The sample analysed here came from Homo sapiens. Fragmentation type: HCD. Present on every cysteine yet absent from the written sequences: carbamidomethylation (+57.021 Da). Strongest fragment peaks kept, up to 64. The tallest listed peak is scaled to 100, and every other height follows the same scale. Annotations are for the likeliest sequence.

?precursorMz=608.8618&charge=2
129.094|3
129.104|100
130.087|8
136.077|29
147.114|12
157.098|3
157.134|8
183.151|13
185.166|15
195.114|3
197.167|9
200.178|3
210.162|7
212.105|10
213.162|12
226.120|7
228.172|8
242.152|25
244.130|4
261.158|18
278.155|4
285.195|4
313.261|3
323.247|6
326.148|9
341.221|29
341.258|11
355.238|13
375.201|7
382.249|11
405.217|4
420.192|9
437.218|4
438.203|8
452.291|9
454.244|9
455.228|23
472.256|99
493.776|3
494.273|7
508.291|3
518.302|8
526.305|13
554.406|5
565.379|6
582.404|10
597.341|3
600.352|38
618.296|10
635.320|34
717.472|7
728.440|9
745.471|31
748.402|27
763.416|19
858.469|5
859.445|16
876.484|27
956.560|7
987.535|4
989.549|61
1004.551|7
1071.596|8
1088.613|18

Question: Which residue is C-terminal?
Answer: It is lysine (K).

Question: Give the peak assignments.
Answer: 147.114 is y1 +K | 261.158 is y2 +N | 375.201 is y3 +N | 472.256 is y4 +P | 635.320 is y5 +Y | 748.402 is y6 +L | 989.549 is y8 +LQ | 1088.613 is y9 +V | 228.172 is b2 +KV | 341.258 is b3 +L | 582.404 is b5 +QL | 745.471 is b6 +Y | 956.560 is b8 +PN | 129.104 is y1-H2O | 130.087 is y1-NH3 | 244.130 is y2-NH3 | 454.244 is y4-H2O | 455.228 is y4-NH3 | 618.296 is y5-NH3 | 859.445 is y7-NH3 | 1071.596 is y9-NH3 | 210.162 is b2-H2O | 323.247 is b3-H2O | 452.291 is b4-NH3 | 565.379 is b5-NH3 | 728.440 is b6-NH3 | 200.178 is a2 | 313.261 is a3 | 554.406 is a5 | 717.472 is a6 | 600.352 is prec-NH3²⁺ | 185.166 is int(VL-CO) | 212.105 is int(PN) | 213.162 is int(VL) | 242.152 is int(LQ) | 326.148 is int(PNN) | 341.221 is int(VLQ) | 355.238 is int(LQL) | 405.217 is int(QLY) | 518.302 is int(LQLY) | 136.077 is Imm-Y

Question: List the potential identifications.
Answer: KVLQLYPNNK [almost certain, 99%]